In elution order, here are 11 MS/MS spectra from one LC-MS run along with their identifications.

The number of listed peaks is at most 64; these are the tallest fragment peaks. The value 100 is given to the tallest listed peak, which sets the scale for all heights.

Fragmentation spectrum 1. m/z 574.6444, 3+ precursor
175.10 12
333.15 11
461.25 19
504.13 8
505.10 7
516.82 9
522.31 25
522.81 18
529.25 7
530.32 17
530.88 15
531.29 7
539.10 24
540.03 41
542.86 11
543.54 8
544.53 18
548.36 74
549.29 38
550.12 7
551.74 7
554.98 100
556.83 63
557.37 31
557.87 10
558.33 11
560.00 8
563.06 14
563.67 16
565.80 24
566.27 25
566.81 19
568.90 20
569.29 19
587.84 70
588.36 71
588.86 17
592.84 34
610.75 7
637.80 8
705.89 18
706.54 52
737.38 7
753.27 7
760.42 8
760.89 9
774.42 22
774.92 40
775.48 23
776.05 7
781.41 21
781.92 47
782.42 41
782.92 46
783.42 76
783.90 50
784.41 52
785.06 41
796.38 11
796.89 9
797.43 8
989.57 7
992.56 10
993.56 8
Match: [TMTpro]-VRPIC[Carbamidomethyl]EDVHHR 90%
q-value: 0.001
Marked peaks: 175.10 [y1 +R], 548.36 [y4 +VHH], 587.84 [b7++], 705.89 [b9++ +VH], 774.42 [b10++ +H], 516.82 [b10+++], 530.32 [b6++ or y4-H2O], 568.90 [precursor-H2O+++]

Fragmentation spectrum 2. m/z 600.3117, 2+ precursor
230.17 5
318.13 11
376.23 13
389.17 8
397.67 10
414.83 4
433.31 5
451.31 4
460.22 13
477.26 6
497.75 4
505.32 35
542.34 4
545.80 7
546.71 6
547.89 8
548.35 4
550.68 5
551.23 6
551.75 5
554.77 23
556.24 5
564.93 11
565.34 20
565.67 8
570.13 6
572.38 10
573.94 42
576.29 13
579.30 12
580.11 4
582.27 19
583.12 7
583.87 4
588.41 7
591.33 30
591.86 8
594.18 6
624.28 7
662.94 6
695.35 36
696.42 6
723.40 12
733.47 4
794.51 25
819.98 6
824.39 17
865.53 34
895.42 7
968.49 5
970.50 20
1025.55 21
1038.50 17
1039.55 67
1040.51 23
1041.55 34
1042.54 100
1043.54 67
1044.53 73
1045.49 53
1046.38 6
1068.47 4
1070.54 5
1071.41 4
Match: [TMTpro]-AEAFAAC[Carbamidomethyl]R 99%
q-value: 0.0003
Marked peaks: 624.28 [y5], 695.35 [y6 +A], 824.39 [y7 +E], 376.23 [b1 +[TMTpro]-A], 505.32 [b2 +E], 576.29 [b3 +A], 723.40 [b4 +F], 794.51 [b5 +A], 865.53 [b6 +A], 1025.55 [b7 +C[Carbamidomethyl]], 318.13 [y2-NH3], 389.17 [y3-NH3], 460.22 [y4-NH3], 548.35 [a3], 591.33 [precursor-H2O++], 696.42 [y6 13C]

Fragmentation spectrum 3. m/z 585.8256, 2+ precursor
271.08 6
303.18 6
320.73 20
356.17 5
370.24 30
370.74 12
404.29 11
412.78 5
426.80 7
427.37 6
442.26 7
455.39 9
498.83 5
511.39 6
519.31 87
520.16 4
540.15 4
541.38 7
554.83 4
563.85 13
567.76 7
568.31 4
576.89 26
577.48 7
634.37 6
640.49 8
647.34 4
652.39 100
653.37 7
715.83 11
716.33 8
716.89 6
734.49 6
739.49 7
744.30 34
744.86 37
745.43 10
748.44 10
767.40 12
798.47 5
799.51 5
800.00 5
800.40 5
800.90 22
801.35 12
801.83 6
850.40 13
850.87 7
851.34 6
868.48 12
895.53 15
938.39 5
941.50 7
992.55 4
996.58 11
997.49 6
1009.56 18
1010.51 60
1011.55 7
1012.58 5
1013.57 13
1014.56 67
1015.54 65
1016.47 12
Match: [TMTpro]-VDQTFTR 98%
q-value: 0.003
Marked peaks: 652.39 [y5], 767.40 [y6 +D], 404.29 [b1 +[TMTpro]-V], 519.31 [b2 +D], 647.34 [b3 +Q], 748.44 [b4 +T], 895.53 [b5 +F], 996.58 [b6 +T], 634.37 [y5-H2O], 576.89 [precursor-H2O++], 520.16 [b2 13C], 653.37 [y5 13C], 997.49 [b6 13C]

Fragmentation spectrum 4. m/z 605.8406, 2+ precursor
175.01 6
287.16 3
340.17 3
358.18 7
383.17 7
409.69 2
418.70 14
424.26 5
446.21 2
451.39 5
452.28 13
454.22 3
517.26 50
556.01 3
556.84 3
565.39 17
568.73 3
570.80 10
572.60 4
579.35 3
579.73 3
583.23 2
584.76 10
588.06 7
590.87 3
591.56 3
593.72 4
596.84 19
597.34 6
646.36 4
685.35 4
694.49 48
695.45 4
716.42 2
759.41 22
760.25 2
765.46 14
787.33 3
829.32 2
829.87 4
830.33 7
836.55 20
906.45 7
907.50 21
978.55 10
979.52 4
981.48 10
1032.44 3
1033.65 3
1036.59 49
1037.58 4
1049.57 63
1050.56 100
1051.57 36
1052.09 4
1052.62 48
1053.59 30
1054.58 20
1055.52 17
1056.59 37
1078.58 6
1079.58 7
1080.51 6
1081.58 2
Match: [TMTpro]-FLEAAAER 99%
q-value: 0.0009
Marked peaks: 175.01 [y1 +R], 446.21 [y4 +AAE], 517.26 [y5 +A], 646.36 [y6 +E], 759.41 [y7 +L], 452.28 [b1 +[TMTpro]-F], 565.39 [b2 +L], 694.49 [b3 +E], 765.46 [b4 +A], 836.55 [b5 +A], 907.50 [b6 +A], 1036.59 [b7 +E], 287.16 [y2-NH3], 358.18 [y3-NH3], 424.26 [a1], 596.84 [precursor-H2O++], 695.45 [b3 13C], 760.25 [y7 13C], 1037.58 [b7 13C]

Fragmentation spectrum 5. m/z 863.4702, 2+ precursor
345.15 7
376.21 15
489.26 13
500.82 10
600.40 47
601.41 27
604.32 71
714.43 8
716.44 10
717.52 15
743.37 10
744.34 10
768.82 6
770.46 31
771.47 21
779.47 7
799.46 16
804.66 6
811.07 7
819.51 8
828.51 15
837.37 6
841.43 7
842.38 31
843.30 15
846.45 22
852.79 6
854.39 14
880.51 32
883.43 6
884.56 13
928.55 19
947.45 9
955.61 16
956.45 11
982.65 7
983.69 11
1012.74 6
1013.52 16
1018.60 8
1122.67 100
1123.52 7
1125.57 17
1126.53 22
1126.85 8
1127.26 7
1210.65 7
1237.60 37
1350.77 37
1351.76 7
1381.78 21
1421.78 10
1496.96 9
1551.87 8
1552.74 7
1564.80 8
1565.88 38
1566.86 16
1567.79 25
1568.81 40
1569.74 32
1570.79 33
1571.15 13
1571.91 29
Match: [TMTpro]-ALDLETAYAELGR 99%
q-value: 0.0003
Marked peaks: 345.15 [y3 +LGR], 779.47 [y7], 880.51 [y8 +T], 1122.67 [y10 +LE], 1237.60 [y11 +D], 1350.77 [y12 +L], 376.21 [b1 +[TMTpro]-A], 489.26 [b2 +L], 604.32 [b3 +D], 717.52 [b4 +L], 846.45 [b5 +E], 947.45 [b6 +T], 1018.60 [b7 +A], 1381.78 [b10 +YAE], 1551.87 [b12 +LG], 828.51 [b5-H2O], 854.39 [precursor-H2O++], 1123.52 [y10 13C], 1351.76 [y12 13C], 1552.74 [b12 13C]

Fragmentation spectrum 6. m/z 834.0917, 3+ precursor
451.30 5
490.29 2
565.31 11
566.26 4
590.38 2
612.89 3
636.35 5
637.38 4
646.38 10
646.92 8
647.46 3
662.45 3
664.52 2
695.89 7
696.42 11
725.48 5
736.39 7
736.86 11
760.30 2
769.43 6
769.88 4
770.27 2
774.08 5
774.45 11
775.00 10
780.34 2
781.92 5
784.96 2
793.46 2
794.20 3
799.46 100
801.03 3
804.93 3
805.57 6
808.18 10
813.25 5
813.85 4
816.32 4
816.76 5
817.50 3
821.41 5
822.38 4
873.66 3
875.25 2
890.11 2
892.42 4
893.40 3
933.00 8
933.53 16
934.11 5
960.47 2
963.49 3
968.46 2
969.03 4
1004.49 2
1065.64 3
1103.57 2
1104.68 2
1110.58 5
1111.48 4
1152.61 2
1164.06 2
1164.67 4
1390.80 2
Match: [TMTpro]-QSGPAAYAQLVFAANAAGM[Oxidation]DAR 90%
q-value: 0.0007
Marked peaks: 565.31 [y5], 636.35 [y6 +A], 821.41 [y8 +NA], 892.42 [y9 +A], 963.49 [y10 +A], 1110.58 [y11 +F], 1390.80 [b11], 933.00 [b16++], 799.46 [b6-NH3], 646.38 [b10++ or a4], 566.26 [y5 13C], 893.40 [y9 13C], 1111.48 [y11 13C]

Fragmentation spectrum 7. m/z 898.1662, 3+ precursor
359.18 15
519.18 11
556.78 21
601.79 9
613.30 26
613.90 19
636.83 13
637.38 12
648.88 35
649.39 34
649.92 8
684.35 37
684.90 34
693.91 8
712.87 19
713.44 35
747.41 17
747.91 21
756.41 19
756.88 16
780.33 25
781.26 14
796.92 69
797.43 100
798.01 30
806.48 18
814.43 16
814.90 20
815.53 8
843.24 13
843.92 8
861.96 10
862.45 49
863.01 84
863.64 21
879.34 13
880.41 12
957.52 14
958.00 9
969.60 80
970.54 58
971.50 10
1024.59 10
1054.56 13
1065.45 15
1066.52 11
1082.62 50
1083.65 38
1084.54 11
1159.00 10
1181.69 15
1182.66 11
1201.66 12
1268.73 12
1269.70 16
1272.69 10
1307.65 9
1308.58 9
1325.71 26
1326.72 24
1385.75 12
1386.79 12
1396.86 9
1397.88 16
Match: [TMTpro]-ALVEHEELAAGSVLPLLADDAVR 90%
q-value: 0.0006
Marked peaks: 969.60 [y9], 1082.62 [y10 +L], 1181.69 [y11 +V], 1268.73 [y12 +S], 1325.71 [y13 +G], 1396.86 [y14 +A], 1159.00 [y22++], 556.78 [b7++], 613.30 [b8++ +L], 648.88 [b9++ +A], 684.35 [b10++ +A], 712.87 [b11++ +G], 756.41 [b12++ +S], 862.45 [b14++ +VL], 747.41 [b12-H2O++], 796.92 [b13-H2O++], 970.54 [y9 13C], 1083.65 [y10 13C], 1182.66 [y11 13C], 1326.72 [y13 13C]

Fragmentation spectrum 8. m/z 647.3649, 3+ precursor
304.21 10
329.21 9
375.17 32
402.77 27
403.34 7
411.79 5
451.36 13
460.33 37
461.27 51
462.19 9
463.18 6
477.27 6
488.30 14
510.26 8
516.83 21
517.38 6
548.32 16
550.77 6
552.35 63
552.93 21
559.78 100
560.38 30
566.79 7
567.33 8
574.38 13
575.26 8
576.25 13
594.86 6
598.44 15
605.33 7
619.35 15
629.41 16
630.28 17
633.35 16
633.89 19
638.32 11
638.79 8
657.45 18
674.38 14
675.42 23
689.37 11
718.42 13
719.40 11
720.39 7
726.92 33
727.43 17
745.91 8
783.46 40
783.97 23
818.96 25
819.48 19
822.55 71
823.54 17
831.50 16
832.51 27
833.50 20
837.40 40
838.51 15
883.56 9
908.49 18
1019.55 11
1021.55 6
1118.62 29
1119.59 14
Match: [TMTpro]-GIVTFPLAYDALAER 99%
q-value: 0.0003
Marked peaks: 304.21 [y2 +ER], 375.17 [y3 +A], 488.30 [y4 +L], 674.38 [y6 +DA], 837.40 [y7 +Y], 908.49 [y8 +A], 1021.55 [y9 +L], 1118.62 [y10 +P], 559.78 [y10++], 633.35 [y11++ +F], 574.38 [b3 +[TMTpro]-GIV], 675.42 [b4 +T], 822.55 [b5 +F], 411.79 [b5++], 460.33 [b6++ +P], 516.83 [b7++ +L], 552.35 [b8++ +A], 726.92 [b11++ +YDA], 783.46 [b12++ +L], 818.96 [b13++ +A], 883.56 [b14++ +E], 550.77 [y10-H2O++], 657.45 [b4-H2O or y6-NH3], 823.54 [b5 13C], 838.51 [y7 13C], 1119.59 [y10 13C]

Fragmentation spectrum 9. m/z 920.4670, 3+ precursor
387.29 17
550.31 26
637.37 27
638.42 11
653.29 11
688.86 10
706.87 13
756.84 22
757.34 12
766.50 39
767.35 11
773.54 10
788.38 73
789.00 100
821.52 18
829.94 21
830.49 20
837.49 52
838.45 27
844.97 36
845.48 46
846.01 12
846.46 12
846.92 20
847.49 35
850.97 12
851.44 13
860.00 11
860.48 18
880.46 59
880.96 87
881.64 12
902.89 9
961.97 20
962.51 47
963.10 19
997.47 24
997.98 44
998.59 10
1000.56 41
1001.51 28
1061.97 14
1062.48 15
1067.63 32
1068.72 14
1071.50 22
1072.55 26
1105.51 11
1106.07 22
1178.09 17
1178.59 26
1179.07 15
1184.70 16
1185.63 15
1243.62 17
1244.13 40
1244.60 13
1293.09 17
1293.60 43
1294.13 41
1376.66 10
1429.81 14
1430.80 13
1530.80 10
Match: [TMTpro]-VDAGQASADDAAQALAYAESYLVR 90%
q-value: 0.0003
Marked peaks: 387.29 [y3 +LVR], 550.31 [y4 +Y], 637.37 [y5 +S], 766.50 [y6 +E], 837.49 [y7 +A], 1000.56 [y8 +Y], 1071.50 [y9 +A], 1184.70 [y10 +L], 1376.66 [b12], 688.86 [b12++], 788.38 [b14++ +QA], 844.97 [b15++ +L], 880.46 [b16++ +A], 961.97 [b17++ +Y], 997.98 [b18++ +A], 1061.97 [b19++ +E], 1105.51 [b20++ +S], 1243.62 [b22++ +YL], 1293.60 [b23++ +V], 638.42 [y5 13C], 767.35 [y6 13C], 838.45 [y7 13C], 1001.51 [y8 13C], 1185.63 [y10 13C]

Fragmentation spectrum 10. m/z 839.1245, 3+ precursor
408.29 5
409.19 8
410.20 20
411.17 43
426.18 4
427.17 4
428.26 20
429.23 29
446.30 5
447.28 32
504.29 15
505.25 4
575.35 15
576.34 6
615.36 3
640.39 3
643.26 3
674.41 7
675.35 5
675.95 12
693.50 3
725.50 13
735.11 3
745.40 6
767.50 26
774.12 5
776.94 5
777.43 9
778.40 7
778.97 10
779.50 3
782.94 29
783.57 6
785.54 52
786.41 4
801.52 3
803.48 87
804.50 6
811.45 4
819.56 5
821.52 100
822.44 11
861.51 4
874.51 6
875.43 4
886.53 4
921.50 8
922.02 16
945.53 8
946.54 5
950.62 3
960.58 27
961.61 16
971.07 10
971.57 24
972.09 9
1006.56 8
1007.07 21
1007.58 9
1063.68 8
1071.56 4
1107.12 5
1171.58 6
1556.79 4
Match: [TMTpro]-SLEVAGVPVVDSLAEAVAEAER 90%
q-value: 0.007
Marked peaks: 504.29 [y4], 575.35 [y5 +A], 674.41 [y6 +V], 745.40 [y7 +A], 874.51 [y8 +E], 945.53 [y9 +A], 861.51 [b6], 960.58 [b7 +V], 785.54 [b13++], 821.52 [b14++ +A], 921.50 [b16++ +EA], 971.07 [b17++ +V], 776.94 [b13-H2O++], 576.34 [y5 13C], 875.43 [y8 13C], 946.54 [y9 13C], 961.61 [b7 13C]

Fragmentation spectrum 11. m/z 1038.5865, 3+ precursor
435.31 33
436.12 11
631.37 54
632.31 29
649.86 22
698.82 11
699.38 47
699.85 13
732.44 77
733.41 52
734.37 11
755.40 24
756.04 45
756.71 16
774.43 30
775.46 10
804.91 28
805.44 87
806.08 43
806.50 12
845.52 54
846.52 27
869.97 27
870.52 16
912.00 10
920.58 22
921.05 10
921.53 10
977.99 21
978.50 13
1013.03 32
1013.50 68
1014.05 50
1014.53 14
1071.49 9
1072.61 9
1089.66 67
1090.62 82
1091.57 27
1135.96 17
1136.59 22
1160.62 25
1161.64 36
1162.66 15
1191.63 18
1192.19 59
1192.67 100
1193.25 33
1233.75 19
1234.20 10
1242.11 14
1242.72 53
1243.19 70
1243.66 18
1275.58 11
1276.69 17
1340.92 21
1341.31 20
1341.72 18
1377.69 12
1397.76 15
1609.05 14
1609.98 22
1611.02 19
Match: [TMTpro]-DALAVAPLELVLVETDAPFLTPVPYR 90%
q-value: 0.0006
Marked peaks: 435.31 [y3 +PYR], 631.37 [y5 +PV], 732.44 [y6 +T], 1089.66 [y9 +PFL], 1160.62 [y10 +A], 1275.58 [y11 +D], 774.43 [b5], 1609.05 [b13], 805.44 [b13++], 977.99 [b16++ +ETD], 1013.50 [b17++ +A], 1191.63 [b20++ +PFL], 1242.11 [b21++ +T], 845.52 [y7 or b6], 436.12 [y3 13C], 632.31 [y5 13C], 775.46 [b5 13C]

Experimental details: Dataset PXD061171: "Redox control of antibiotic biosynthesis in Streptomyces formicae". In terms of species, the sample is from Streptomyces formicae. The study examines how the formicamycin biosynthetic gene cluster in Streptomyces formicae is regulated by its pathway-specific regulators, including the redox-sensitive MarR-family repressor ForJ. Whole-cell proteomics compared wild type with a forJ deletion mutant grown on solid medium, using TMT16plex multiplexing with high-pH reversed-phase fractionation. Recorded for this sample: material: whole-cell biomass; medium: SFM agar; time: 5 days growth. Digested with trypsin. MS2 spectra: CID, acquired on Orbitrap Eclipse. Fragment m/z values are accurate only to about 0.5.